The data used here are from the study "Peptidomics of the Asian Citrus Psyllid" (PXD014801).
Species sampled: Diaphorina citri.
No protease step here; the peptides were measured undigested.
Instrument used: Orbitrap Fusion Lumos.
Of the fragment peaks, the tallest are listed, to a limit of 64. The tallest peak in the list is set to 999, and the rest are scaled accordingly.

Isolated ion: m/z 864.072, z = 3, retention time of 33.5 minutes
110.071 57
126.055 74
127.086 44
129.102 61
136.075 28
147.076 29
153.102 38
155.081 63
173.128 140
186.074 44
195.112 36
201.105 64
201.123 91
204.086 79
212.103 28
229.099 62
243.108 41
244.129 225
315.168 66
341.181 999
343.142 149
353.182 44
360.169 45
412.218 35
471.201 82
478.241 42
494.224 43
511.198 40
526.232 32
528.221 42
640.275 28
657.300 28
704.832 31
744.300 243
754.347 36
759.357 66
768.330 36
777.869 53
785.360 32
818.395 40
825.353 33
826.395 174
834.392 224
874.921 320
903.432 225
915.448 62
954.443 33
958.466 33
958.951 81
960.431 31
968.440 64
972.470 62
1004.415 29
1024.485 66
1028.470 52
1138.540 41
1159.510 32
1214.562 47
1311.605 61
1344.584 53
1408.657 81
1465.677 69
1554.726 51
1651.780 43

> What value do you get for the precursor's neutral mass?
It comes to 2589.194 Da, via (m/z − 1.00728) × 3.

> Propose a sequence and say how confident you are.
{"SLNPMNQGPPPIGQMGHPMQHPPQ": "99%"}

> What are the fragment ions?
y1 147.076, y2 244.129, y3 341.181, y4 478.241, y7 834.392, y9 1028.470, y10 1159.510, y12 1344.584, y14 1554.726, y14(2+) 777.869, y15 1651.780, y15(2+) 826.395, y16(2+) 874.921, y17(2+) 903.432, y19(2+) 1024.485, y21(3+) 759.357, b2 201.123, b3 315.168, b4 412.218, b6 657.300, b7 785.360, y18-NH3(2+) 958.951, b5-NH3 526.232, b6-NH3 640.275, b7-NH3 768.330, b8-NH3 825.353, a2 173.128, int. GP-CO 127.086, int. GP 155.081, int. PP 195.112, int. PM-CO 201.105, int. NP 212.103, int. PM 229.099, int. NQ 243.108, int. NPM 343.142, int. PMNQ 471.201, int. PMNQG 528.221, immonium H 110.071